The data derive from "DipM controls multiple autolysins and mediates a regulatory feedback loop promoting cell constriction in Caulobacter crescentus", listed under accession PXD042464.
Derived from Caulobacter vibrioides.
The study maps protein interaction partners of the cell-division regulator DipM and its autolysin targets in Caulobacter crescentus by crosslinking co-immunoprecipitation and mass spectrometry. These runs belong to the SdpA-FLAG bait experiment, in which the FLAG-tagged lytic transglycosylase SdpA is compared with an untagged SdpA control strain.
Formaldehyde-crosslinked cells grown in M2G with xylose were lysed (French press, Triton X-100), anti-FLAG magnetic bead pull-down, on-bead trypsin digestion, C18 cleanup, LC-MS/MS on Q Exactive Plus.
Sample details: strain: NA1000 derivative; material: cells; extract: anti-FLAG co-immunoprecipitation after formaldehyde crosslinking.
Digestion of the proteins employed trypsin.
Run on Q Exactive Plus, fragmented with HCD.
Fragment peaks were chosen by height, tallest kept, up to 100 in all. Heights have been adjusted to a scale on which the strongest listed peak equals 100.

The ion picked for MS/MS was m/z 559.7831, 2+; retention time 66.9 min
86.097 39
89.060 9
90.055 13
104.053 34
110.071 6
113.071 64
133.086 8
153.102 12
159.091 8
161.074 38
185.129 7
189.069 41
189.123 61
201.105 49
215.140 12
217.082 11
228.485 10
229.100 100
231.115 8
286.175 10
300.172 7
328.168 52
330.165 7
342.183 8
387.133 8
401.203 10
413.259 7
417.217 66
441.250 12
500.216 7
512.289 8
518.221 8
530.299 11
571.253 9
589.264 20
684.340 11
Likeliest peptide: GMDTLALPMVA
Confidence in the match: near certain, 99%
PTMs: none
Molecular formula: C48H83N11O15S2
Calculated monoisotopic mass: 1117.5512 Da
Intensity explained: 82%
Bonds covered: 6 of 10
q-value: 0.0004
Organism: Caulobacter vibrioides
Precursor neutral mass: 1117.552 Da
Interpreted peaks: 86.097 Imm-L/I; 90.055 y1; 104.053 Imm-M; 161.074 a2; 185.129 LA internal; 189.069 b2; 189.123 y2; 201.105 PM-CO internal; 215.140 TL internal; 217.082 DT internal; 229.100 PM internal; 231.115 MV internal; 286.175 TLA internal; 328.168 PMV internal; 330.165 DTL internal; 342.183 LPM internal; 387.133 b4-H2O; 401.203 DTLA internal; 417.217 y4; 441.250 LPMV internal; 500.216 b5-H2O; 518.221 b5; 530.299 y5; 571.253 b6-H2O; 589.264 b6; 684.340 b7-H2O